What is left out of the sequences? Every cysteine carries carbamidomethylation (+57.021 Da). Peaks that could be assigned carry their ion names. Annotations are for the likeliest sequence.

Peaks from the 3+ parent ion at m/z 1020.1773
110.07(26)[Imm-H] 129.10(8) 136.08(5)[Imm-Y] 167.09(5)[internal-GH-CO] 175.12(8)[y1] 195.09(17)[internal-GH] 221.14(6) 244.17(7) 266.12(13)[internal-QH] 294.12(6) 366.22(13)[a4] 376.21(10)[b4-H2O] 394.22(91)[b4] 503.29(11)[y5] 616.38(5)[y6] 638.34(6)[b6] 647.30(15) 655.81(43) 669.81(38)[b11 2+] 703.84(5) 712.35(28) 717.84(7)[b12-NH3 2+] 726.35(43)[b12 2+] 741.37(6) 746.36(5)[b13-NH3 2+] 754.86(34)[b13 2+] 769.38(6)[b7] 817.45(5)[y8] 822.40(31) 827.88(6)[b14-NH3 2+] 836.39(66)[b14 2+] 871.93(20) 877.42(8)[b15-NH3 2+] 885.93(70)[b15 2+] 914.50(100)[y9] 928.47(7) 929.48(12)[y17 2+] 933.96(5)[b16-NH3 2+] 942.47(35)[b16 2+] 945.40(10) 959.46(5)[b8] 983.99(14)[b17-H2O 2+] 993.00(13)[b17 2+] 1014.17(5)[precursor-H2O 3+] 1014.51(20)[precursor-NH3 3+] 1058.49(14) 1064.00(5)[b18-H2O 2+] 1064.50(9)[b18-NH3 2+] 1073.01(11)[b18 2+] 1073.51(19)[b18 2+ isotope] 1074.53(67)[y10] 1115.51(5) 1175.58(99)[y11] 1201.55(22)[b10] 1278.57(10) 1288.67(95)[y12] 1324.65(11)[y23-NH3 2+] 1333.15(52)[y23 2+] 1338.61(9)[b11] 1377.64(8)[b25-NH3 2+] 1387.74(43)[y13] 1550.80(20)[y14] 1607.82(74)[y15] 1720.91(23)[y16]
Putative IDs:
* KAGHPFMW[Trp->Kynurenin]NQHLGYVLTCPSNLGTGLR: 0.90
Modifications: oxidation to kynurenine on W8; Chemical formula: C136H208N40O37S2; Theoretical neutral mass: 3057.5066 Da; Precursor mass error: +1.2 ppm; Matched intensity: 85%; Measured neutral mass: 3057.510 Da; Residues the ladder does not order: K1-H4, P5-F6, N9-Q10, S20-N21, G23-L26

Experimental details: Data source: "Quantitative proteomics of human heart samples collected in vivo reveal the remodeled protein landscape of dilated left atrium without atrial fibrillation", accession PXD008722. Biological source: Homo sapiens. Sample details: material: right atrium biopsy; clinical group: mitral valve regurgitation; fraction: 7. Proteins were cut into peptides with trypsin. Which instrument and fragmentation? Q Exactive and HCD.